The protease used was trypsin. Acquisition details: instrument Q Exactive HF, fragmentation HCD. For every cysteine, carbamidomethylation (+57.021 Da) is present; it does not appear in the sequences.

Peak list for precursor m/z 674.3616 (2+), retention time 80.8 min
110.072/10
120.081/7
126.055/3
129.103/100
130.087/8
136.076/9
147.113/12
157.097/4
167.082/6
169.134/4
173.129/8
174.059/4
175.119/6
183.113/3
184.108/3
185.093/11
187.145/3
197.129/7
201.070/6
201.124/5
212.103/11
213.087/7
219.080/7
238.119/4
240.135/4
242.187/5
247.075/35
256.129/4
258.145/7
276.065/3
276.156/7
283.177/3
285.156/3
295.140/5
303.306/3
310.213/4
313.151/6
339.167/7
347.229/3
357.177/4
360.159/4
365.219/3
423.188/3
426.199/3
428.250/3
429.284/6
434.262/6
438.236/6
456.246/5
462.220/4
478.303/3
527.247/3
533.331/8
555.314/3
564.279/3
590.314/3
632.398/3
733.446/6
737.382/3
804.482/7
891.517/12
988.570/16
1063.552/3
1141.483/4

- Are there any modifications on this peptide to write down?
  Modifications to report: none.

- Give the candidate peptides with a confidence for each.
  MDLPSATVVSTVK
Confidence: highly likely, 90%

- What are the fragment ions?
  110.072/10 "?"
120.081/7 "?"
126.055/3 "?"
129.103/100 "y1-H2O"
130.087/8 "y1-NH3"
136.076/9 "?"
147.113/12 "y1"
157.097/4 "?"
167.082/6 "?"
169.134/4 "?"
173.129/8 "?"
174.059/4 "?"
175.119/6 "?"
183.113/3 "?"
184.108/3 "?"
185.093/11 "?"
187.145/3 "?"
197.129/7 "?"
201.070/6 "?"
201.124/5 "?"
212.103/11 "?"
213.087/7 "?"
219.080/7 "a2"
238.119/4 "internal PSA-H2O"
240.135/4 "?"
242.187/5 "?"
247.075/35 "b2"
256.129/4 "internal PSA"
258.145/7 "?"
276.065/3 "?"
276.156/7 "?"
283.177/3 "?"
285.156/3 "?"
295.140/5 "?"
303.306/3 "?"
310.213/4 "?"
313.151/6 "?"
339.167/7 "?"
347.229/3 "y3"
357.177/4 "internal PSAT"
360.159/4 "b3"
365.219/3 "?"
423.188/3 "?"
426.199/3 "?"
428.250/3 "?"
429.284/6 "?"
434.262/6 "y4"
438.236/6 "?"
456.246/5 "internal PSATV"
462.220/4 "?"
478.303/3 "?"
527.247/3 "?"
533.331/8 "y5"
555.314/3 "internal PSATVV"
564.279/3 "?"
590.314/3 "?"
632.398/3 "y6"
733.446/6 "y7"
737.382/3 "?"
804.482/7 "y8"
891.517/12 "y9"
988.570/16 "y10"
1063.552/3 "?"
1141.483/4 "?"

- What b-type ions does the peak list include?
  b2 and b3.

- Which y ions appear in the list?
  y1, y3, y4, y5, y6, y7, y8, y9 and y10.